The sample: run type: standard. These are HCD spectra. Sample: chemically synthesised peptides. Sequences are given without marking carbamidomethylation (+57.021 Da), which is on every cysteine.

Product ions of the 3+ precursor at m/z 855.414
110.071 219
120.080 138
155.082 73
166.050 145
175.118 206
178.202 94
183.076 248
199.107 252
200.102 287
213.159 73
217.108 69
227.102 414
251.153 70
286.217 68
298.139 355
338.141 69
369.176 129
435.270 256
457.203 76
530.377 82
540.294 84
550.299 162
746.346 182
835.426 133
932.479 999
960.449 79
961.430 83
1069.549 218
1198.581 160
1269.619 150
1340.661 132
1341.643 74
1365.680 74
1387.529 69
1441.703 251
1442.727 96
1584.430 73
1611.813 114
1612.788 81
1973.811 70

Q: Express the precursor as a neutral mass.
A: Result 2563.220 Da; calc: (m/z − 1.00728) × 3.

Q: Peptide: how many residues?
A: 24 residues in total.

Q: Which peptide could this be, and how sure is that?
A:
1. AQPEAAQQEAVTAAEHPGLDDFLR (confidence 99%)

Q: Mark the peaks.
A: 110.071: Imm-H, 120.080: Imm-F, 155.082: PG internal, 175.118: y1, 183.076: b2-NH3, 199.107: PE-CO internal, 200.102: b2, 227.102: PE internal, 298.139: PEA internal, 369.176: PEAA internal, 435.270: y3, 457.203: AQQE internal, 550.299: y4, 835.426: y7, 932.479: y8, 1069.549: y9, 1198.581: y10, 1269.619: y11, 1340.661: y12, 1441.703: y13, 1611.813: y15

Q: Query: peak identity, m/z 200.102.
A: The peak at m/z 200.102 is b2: the first 2 residues (AQ), charge 1+.